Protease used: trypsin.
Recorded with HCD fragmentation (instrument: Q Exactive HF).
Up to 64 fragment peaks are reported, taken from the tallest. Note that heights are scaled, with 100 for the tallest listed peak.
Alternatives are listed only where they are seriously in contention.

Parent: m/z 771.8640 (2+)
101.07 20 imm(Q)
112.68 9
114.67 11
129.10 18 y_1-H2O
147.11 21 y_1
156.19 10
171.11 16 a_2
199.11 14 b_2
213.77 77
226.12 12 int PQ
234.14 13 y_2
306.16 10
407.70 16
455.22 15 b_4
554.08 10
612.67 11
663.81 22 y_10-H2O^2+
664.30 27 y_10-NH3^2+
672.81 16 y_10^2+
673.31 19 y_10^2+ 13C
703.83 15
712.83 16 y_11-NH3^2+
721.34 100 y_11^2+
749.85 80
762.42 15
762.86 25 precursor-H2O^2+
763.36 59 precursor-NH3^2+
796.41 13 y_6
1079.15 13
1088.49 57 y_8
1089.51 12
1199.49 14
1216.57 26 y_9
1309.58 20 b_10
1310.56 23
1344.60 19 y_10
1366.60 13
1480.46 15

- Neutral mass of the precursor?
  The value is 1541.713 Da, the product of (m/z − 1.00728) and 2.

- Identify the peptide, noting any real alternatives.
  TPQQYEREYNSK (prob. 0.99)

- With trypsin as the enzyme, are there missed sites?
  Missed after R7; count 1.